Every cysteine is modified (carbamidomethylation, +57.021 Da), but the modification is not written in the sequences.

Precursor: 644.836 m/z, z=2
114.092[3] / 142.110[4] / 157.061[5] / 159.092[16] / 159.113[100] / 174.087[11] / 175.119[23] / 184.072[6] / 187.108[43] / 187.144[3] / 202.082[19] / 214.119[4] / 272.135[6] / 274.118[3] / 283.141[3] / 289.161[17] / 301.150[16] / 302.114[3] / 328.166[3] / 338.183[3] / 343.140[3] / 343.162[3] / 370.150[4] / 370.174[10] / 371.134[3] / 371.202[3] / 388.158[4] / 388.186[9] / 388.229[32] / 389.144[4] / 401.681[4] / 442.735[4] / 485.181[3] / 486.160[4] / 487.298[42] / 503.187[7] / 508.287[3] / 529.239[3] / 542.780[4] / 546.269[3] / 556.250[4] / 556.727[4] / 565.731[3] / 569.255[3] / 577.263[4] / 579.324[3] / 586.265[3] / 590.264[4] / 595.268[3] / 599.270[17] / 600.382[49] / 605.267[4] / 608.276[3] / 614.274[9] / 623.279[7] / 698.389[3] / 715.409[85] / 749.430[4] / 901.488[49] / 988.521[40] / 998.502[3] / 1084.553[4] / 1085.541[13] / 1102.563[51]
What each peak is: y1 175.119, y2 289.161, y3 388.229, y4 487.298, y5 600.382, y6 715.409, y7 901.488, y8 988.521, y9 1102.563, b2 187.108, b3 301.150, b4 388.186, y2-17 272.135, y3-17 371.202, y6-17 698.389, y7-17^2 442.735, y9-18 1084.553, y9-17 1085.541, y9-18^2 542.780, b3-18 283.141, b4-18 370.174, b5-18 556.250, a2 159.113, internal NS-28 174.087, internal NS-18 184.072, internal NS 202.082, internal VN 214.119, internal SW 274.118, internal WD 302.114, internal SWD-18 371.134, internal SWD 389.144, internal NSWD 503.187, immonium W 159.092
Possible peptides:
1) SVNSWDIVVNR [99%]
Matched intensity: 84%
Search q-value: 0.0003
Protein match: Eukaryotic translation initiation factor 3 subunit D (A0A0F7SMQ5)
Residues: 275-285
Species: Phaffia rhodozyma
Order not shown by the fragments: S1-V2

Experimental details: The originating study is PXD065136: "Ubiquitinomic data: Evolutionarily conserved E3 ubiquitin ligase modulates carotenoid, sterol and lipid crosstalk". organism=Phaffia rhodozyma. Enzymatic digestion was performed using trypsin. Measured on Q Exactive HF-X (HCD).